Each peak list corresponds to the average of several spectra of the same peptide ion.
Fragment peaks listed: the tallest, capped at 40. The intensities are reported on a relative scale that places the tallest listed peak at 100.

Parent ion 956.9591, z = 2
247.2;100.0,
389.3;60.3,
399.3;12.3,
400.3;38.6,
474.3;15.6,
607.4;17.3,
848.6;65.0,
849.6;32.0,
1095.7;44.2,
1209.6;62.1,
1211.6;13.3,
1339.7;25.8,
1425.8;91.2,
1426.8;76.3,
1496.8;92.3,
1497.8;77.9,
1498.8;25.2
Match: VFAVASEDMDSLTFGAPR
Probability correct: 90%
Elemental formula: C84H129N21O28S; Calculated monoisotopic mass: 1911.9037 Da; Bonds covered: 6 of 17; Residues whose order the peaks leave open: V1-F2, A3-V4, S6-E7, D8-D10, S11-F14, G15-R18
Interpreted peaks:
  247.2 b2
  389.3 a4
  399.3 b4-H2O
  400.3 y4
  848.6 y8
  849.6 y8 isotope
  1209.6 y11
  1425.8 y13
  1426.8 y13 isotope
  1496.8 y14
  1497.8 y14 isotope

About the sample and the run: The sample derives from Zea mays. Fragmentation by HCD. Fragment masses are of low resolution, good to about 0.5 m/z.